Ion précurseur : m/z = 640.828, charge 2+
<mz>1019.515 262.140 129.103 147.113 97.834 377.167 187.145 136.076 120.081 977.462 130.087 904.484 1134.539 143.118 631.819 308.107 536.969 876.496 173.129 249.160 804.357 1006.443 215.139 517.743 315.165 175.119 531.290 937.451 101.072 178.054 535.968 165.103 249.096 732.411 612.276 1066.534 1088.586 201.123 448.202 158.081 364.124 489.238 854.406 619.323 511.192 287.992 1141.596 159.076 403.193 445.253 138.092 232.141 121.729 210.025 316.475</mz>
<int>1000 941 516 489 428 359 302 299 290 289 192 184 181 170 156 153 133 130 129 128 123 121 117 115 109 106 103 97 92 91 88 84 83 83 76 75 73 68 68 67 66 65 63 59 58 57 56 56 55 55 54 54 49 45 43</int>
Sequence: RVEFSITAN(deam)DK - 99%
Mods: deamidation on N9 | Cleavages seen: 6 of 10 | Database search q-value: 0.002 | Observed mass: 1279.641 Da
Fragment ions: 147.11 -> y1 | 262.14 -> y2 | 377.17 -> y3 | 448.20 -> y4 | 619.32 -> b5 | 732.41 -> b6 | 904.48 -> b8 | 1019.52 -> b9 | 1134.54 -> b10 | 129.10 -> y1-H2O | 130.09 -> y1-NH3 | 876.50 -> a8 | 631.82 -> precursor-H2O^2+ | 173.13 -> SI-CO internal | 187.15 -> IT-CO internal | 201.12 -> SI internal | 215.14 -> IT internal | 120.08 -> imm(F)

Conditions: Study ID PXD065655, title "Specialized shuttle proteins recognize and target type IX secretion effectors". Biological source: Flavobacterium johnsoniae. Sample details: strain: CJ1827 (streptomycin-resistant derivative of ATCC 17061); material: cell lysate; medium: Casitone Yeast Extract (CYE); extract: anti-GFP co-immunoprecipitation after DSSO cross-linking. Proteolytic enzyme: trypsin. Mass spectrometer used: Q Exactive Plus. Fragment peaks have been charge-reduced to 1+ wherever their charge could be determined.